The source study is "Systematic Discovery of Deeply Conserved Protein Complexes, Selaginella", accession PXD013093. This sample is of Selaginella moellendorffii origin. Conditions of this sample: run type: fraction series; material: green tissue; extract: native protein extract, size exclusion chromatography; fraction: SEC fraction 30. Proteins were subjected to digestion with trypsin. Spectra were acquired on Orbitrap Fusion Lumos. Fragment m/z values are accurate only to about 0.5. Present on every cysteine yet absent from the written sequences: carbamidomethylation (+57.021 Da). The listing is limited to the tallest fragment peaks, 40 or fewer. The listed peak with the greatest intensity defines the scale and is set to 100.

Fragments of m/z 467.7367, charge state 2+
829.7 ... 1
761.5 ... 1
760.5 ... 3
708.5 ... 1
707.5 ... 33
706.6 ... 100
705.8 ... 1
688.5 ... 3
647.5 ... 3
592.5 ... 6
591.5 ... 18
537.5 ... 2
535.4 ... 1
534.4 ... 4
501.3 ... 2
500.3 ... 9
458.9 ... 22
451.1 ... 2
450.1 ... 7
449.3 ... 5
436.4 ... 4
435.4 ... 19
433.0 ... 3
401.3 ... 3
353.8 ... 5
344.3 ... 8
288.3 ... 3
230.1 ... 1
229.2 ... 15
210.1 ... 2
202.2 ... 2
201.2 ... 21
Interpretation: DIDGVM(ox)IR
Confidence: almost certain, 99%
Molecular formula: C38H67N11O14S; Precursor mass error: -0.1 ppm; Backbone bonds with an ion: 6 of 7; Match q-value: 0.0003; Neutral mass: 933.459 Da
Identified fragments: a2 = 201.2, b2 = 229.2, y2 = 288.3, b3 = 344.3, y6^2+ = 353.8, b4 = 401.3, y3 = 435.4, y3 iso1 = 436.4, prec-H2O^2+ = 458.9, b5 = 500.3, b5 iso1 = 501.3, y4 = 534.4, y4 iso1 = 535.4, y5 = 591.5, y5 iso1 = 592.5, b6 = 647.5, y6-H2O = 688.5, y6 = 706.6, y6 iso1 = 707.5, b7 = 760.5, b7 iso1 = 761.5